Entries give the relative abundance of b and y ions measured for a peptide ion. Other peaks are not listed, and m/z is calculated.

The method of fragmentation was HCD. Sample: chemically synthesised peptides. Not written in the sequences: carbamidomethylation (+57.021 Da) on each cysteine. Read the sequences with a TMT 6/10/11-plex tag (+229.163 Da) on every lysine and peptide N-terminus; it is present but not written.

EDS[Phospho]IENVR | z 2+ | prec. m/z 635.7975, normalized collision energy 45
175.119	999	y1+
274.187	200	y2+
359.213	270	b1+
388.230	410	y3+
474.240	579	b2+
517.273	110	y4+
630.357	130	y5+
883.365	20	b5+

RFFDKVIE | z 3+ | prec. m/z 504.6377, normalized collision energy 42
148.060	110	y1+
193.639	120	b1++
261.145	90	y2+
267.173	20	b2++
340.708	40	b3++
386.271	70	b1+
398.221	999	b4++
490.287	10	y6++
576.850	140	b5++
626.384	50	b6++
680.408	30	b3+
717.471	80	y4+
795.435	230	b4+
832.498	20	y5+
979.566	30	y6+
1126.635	10	y7+

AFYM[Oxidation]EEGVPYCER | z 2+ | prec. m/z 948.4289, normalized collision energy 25
175.119	380	y1+
301.207	549	b1+
304.162	50	y2+
448.276	430	b2+
464.192	50	y3+
611.339	320	b3+
627.255	40	y4+
724.308	999	y5+
758.374	130	b4+
880.398	569	y7+
887.417	220	b5+
1009.441	430	y8+
1016.460	290	b6+
1073.481	170	b7+
1138.483	190	y9+
1172.550	849	b8+
1285.519	90	y10+
1432.666	40	b10+
1448.582	160	y11+
1595.651	160	y12+
1721.739	70	b12+

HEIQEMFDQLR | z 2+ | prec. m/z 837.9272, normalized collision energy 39
175.119	430	y1+
288.203	50	y2+
367.229	480	b1+
416.262	999	y3+
433.732	300	b5++
496.272	559	b2+
499.252	70	b6++
531.289	60	y4+
609.356	290	b3+
630.300	60	b8++
678.357	60	y5+
737.414	210	b4+
809.397	170	y6+
866.457	270	b5+
938.440	90	y7+
997.497	140	b6+
1066.499	150	y8+
1144.566	50	b7+
1179.583	210	y9+
1259.593	150	b8+
1308.625	270	y10+

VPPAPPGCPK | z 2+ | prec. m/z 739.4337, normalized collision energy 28
329.239	400	b1+
426.291	20	b2+
442.747	90	y6++
473.328	40	y2+
526.792	10	y8++
575.318	999	y9++
594.381	60	b4+
787.433	20	y5+
884.486	100	y6+
955.523	20	y7+
1052.576	20	y8+
1149.629	170	y9+

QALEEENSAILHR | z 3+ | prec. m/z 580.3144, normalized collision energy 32
156.593	20	y2++
175.119	350	y1+
213.135	40	y3++
269.677	90	y4++
305.195	70	y5++
312.178	370	y2+
348.711	100	y6++
358.229	190	b1+
405.733	70	y7++
425.262	759	y3+
429.266	749	b2+
470.254	40	y8++
534.775	30	y9++
538.346	719	y4+
542.350	999	b3+
599.297	10	y10++
609.383	609	y5+
671.393	999	b4+
696.415	569	y6+
782.912	10	b12++
800.435	709	b5+
810.458	470	y7+
929.478	400	b6+
939.501	150	y8+
1043.521	80	b7+
1068.543	80	y9+
1130.553	30	b8+
1197.586	30	y10+
1201.590	60	b9+
1314.674	20	b10+

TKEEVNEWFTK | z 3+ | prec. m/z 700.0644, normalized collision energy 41
331.218	100	b1+
344.742	70	b2++
376.276	589	y1+
409.263	370	b3++
473.784	999	b4++
477.323	869	y2+
523.318	270	b5++
580.340	779	b6++
624.392	719	y3+
644.861	669	b7++
688.476	50	b2+
737.901	90	b8++
810.471	260	y4+
817.518	100	b3+
884.488	20	y10++
939.514	80	y5+
946.561	170	b4+
1045.629	70	b5+
1053.557	80	y6+
1152.625	30	y7+
1159.672	120	b6+
1281.668	10	y8+
1288.715	100	b7+
1410.710	10	y9+
1474.794	10	b8+

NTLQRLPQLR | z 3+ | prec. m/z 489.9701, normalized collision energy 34
175.119	659	y1+
257.161	170	y4++
288.203	50	y2+
313.703	40	y5++
344.213	100	b1+
391.753	40	y6++
416.262	60	y3+
421.756	669	b5++
445.261	490	b2+
455.783	60	y7++
478.298	380	b6++
512.325	80	y8++
513.314	999	y4+
526.824	80	b7++
558.345	390	b3+
562.849	90	y9++
590.854	859	b8++
626.398	300	y5+
647.396	320	b9++
686.403	80	b4+
1180.700	10	b8+

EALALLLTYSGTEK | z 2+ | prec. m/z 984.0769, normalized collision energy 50
359.213	999	b1+
376.276	140	y1+
430.250	999	b2+
505.318	40	y2+
543.334	809	b3+
606.366	20	y3+
614.371	689	b4+
663.387	30	y4+
727.455	190	b5+
750.419	20	y5+
840.539	40	b6+

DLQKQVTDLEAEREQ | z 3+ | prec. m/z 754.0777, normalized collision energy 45
147.076	40	y1+
276.119	30	y2+
345.197	999	b1+
432.220	310	y3+
458.281	370	b2+
472.302	260	b4++
536.332	300	b5++
561.263	60	y4+
585.866	100	b6++
586.340	430	b3+
632.300	260	y5+
636.390	30	b7++
693.903	519	b8++
750.445	40	b9++
761.342	50	y6+
814.967	70	b10++
874.427	509	y7+
989.453	60	y8+
1090.501	70	y9+
1189.570	50	y10+
1317.628	40	y11+

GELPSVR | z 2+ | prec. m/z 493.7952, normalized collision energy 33
175.119	999	y1+
274.187	60	y2+
287.192	50	b1+
361.219	10	y3+
416.234	360	b2+
458.272	130	y4+
529.318	529	b3+
571.356	210	y5+
626.371	30	b4+
700.399	20	y6+
713.403	310	b5+
812.472	130	b6+

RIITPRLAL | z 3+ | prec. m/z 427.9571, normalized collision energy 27
132.102	651	y1+
193.639	545	b1++
203.139	333	y2+
250.181	136	b2++
285.192	136	y5++
306.723	121	b3++
335.716	45	y6++
357.247	379	b4++
386.271	91	b1+
405.774	30	b5++
472.324	45	y4+
483.824	91	b6++
540.366	30	b7++
569.377	999	y5+
575.885	30	b8++
670.425	379	y6+
783.509	136	y7+
896.593	76	y8+

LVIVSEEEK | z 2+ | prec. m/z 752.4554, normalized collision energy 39
343.254	999	b1+
376.276	410	y1+
442.323	989	b2+
505.318	260	y2+
555.407	639	b3+
634.361	180	y3+
654.475	310	b4+
741.507	110	b5+
763.404	110	y4+
850.436	380	y5+
870.550	80	b6+
949.504	300	y6+
999.592	80	b7+
1062.588	240	y7+
1128.635	60	b8+
1161.656	190	y8+